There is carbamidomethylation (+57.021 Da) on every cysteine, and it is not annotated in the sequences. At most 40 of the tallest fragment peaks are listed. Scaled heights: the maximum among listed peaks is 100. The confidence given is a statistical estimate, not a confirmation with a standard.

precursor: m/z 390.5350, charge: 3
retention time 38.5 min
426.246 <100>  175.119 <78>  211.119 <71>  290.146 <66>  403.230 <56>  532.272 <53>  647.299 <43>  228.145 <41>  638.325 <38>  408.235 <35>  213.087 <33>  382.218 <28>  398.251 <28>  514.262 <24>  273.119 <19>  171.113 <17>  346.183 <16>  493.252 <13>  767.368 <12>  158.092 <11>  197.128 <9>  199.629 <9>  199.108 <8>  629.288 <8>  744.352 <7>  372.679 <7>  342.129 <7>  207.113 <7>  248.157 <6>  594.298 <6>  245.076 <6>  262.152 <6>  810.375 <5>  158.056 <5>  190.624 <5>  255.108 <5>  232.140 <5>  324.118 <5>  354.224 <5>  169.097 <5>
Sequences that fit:
- ARPTPDEIDR: 99%
PTMs: none
Formula: C48H80N16O18
Monoisotopic mass: 1168.5836 Da
Precursor mass error: -0.4 ppm
Matched intensity: 86%
Organism: Ruegeria pomeroyi
Stretches of unproven order: A1-R2, P3-T4
Matched peaks:
y1-NH3	158.092
internal-PT-CO	171.113
y1	175.119
internal-PT	199.108
b2-NH3	211.119
internal-PD	213.087
b2	228.145
internal-DE	245.076
b5(2+)	262.152
y2-NH3	273.119
y2	290.146
internal-PDE-H2O	324.118
internal-PDE	342.129
y6(2+)	372.679
a4	398.251
y3	403.230
b4-H2O	408.235
b4	426.246
y4-H2O	514.262
y4	532.272
y5-H2O	629.288
b6	638.325
y5	647.299
y6	744.352
b7	767.368

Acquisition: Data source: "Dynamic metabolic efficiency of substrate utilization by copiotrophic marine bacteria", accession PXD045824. Species listed for the study: Alteromonas macleodii and Ruegeria pomeroyi DSS-3. Recorded for this sample: strain: DSS-3; material: cells; medium: acetate. Protease: trypsin. Data acquired on Orbitrap Fusion.